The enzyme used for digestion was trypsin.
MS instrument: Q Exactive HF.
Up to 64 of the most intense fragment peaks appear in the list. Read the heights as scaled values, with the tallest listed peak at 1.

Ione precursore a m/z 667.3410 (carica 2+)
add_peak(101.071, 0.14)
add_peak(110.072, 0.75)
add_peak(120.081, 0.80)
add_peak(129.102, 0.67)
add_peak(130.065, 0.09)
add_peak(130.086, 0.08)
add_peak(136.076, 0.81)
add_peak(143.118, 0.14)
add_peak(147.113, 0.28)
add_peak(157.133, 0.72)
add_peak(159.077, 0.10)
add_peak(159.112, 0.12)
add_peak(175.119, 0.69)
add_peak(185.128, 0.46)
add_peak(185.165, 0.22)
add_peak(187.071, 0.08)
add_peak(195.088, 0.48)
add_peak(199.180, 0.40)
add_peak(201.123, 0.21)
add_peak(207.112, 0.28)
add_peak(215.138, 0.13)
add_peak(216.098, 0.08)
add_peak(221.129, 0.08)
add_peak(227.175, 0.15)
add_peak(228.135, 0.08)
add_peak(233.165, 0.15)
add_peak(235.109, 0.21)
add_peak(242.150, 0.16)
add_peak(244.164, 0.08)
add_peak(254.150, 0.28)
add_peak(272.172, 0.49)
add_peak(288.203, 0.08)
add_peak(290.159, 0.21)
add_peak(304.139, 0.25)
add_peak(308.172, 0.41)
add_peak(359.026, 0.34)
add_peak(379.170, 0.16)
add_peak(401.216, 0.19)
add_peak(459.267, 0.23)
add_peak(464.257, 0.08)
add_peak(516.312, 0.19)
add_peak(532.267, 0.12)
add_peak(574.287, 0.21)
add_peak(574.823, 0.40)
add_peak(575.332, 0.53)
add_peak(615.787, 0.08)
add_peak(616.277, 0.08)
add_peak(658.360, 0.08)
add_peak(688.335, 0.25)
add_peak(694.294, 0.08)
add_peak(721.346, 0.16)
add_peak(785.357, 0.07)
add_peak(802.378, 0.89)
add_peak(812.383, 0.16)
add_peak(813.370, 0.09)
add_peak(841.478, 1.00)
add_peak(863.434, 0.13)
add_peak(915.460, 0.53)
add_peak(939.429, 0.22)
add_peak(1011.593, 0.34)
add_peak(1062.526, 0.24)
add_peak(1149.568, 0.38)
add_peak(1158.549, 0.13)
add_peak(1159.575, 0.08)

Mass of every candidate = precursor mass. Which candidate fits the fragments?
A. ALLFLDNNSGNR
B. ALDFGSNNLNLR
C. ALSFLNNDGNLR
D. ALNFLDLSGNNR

Final answer: C, ALSFLNNDGNLR.

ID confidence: highly likely, 90%
Fragment matches: 802.378: y7 | 120.081: immonium F | 157.133: a2 | 175.119: y1 | 915.460: y8 | 185.128: b2 | 1149.568: y10 | 254.150: b3-H2O | 688.335: y6 | 1062.526: y9 | 459.267: y4 | 574.287: y5 | 401.216: b4-H2O | 244.164: a3 | 288.203: y2 | 1159.575: b11 | 785.357: y7-NH3